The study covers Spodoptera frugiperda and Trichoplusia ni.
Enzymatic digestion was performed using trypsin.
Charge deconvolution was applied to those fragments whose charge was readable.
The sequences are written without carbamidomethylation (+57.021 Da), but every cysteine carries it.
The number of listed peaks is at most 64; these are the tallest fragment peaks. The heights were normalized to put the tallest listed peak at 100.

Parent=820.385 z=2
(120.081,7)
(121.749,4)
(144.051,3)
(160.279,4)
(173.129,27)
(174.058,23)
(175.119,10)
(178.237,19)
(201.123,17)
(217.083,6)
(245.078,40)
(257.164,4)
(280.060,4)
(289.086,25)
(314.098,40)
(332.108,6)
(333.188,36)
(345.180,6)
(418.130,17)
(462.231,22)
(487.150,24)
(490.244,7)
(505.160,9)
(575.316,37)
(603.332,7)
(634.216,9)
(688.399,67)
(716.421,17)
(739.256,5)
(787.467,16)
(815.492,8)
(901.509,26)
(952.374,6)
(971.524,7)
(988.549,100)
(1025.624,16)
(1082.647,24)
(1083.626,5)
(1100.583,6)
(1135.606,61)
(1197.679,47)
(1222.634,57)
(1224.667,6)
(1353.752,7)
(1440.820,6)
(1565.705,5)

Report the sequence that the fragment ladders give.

The neutral mass is 1638.755 Da for the 2+ precursor at m/z 820.385.

y-ion series, C-terminus onward, starting at 19.018 (water plus a proton):
y1 175.119: +156.101 = R
y3 333.188: +158.069 = a gap consistent with A + S, or G + T
y4 462.231: +129.043 = E
y5 575.316: +113.085 = L/I
y6 688.399: +113.083 = L/I
y7 787.467: +99.068 = V
y8 901.509: +114.042 = N
y9 988.549: +87.040 = S
y10 1135.606: +147.057 = F
y11 1222.634: +87.028 = S
Subtracting the last y ion from MH+: 417.13 = a gap, left open

Beginning at a proton (1.007), read the b ions from the N-terminus:
b1 174.058: +173.051 = M with the terminal +42.01
b2 289.086: +115.028 = D
b3 418.130: +129.044 = E
b4 505.160: +87.030 = S
b6 739.256: +234.096 = a gap consistent with A + Y, or F + S, or H + P
b8 952.374: +213.118 = a gap consistent with G + R, or N + V

That gives [Acetyl]-MDESFSNVLLE[gap 158.069]R; these steps do not settle the rest. Any L could be I.

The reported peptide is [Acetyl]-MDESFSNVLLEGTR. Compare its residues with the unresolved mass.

158.069: GT, 158.069 by calculation
Whole peptide: calculated 1638.756 Da, measured 1638.755.

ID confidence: 99%
Ions assigned:
m/z 120.081: F immonium
m/z 174.058: b1
m/z 175.119: y1
m/z 217.083: int(ES)
m/z 245.078: int(DE)
m/z 289.086: b2
m/z 314.098: int(DES-H2O)
m/z 332.108: int(DES)
m/z 333.188: y3
m/z 418.130: b3
m/z 462.231: y4
m/z 487.150: b4-H2O
m/z 505.160: b4
m/z 575.316: y5
m/z 634.216: b5-H2O
m/z 688.399: y6
m/z 739.256: b6
m/z 787.467: y7
m/z 901.509: y8
m/z 952.374: b8
m/z 971.524: y9-NH3
m/z 988.549: y9
m/z 1135.606: y10
m/z 1222.634: y11